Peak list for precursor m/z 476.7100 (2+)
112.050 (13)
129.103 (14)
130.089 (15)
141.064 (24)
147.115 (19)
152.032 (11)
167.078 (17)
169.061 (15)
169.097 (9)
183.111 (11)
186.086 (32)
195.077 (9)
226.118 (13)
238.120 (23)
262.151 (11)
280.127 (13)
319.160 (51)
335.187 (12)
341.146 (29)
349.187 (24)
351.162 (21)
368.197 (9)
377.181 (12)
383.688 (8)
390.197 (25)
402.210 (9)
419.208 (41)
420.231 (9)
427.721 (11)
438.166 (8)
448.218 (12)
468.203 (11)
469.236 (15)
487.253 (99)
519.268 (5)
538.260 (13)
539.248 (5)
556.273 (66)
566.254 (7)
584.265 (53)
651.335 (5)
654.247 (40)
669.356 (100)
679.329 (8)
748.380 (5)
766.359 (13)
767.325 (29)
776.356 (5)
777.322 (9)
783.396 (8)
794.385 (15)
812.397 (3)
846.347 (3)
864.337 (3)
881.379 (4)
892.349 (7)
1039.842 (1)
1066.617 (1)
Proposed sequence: ANLS(+79.97)PAGDK
P(correct): 99%
Molecular formula: C36H62N11O17P; Monoisotopic mass: 951.4063 Da; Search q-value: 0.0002; Observed mass: 951.405 Da; Residues whose order the peaks leave open: G7-D8
Ion assignments:
147.115,y1
319.160,y3
390.197,y4
487.253,y5
654.247,y6
767.325,y7
881.379,y8
186.086,b2
129.103,y1-H2O
469.236,y5-H2O
556.273,y6-H3PO4
669.356,y7-H3PO4
335.187,y7-H3PO4++
783.396,y8-H3PO4
864.337,y8-NH3
169.061,b2-NH3
368.197,b4-H3PO4
427.721,p-H3PO4++
468.203,p-NH3++
169.097,internal-PA
226.118,internal-PAG
341.146,internal-PAGD

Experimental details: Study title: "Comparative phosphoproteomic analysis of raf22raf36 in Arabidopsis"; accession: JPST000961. Sample: Arabidopsis thaliana. The proteins underwent trypsin digestion. Measurements were performed with TripleTOF 5600 as the instrument.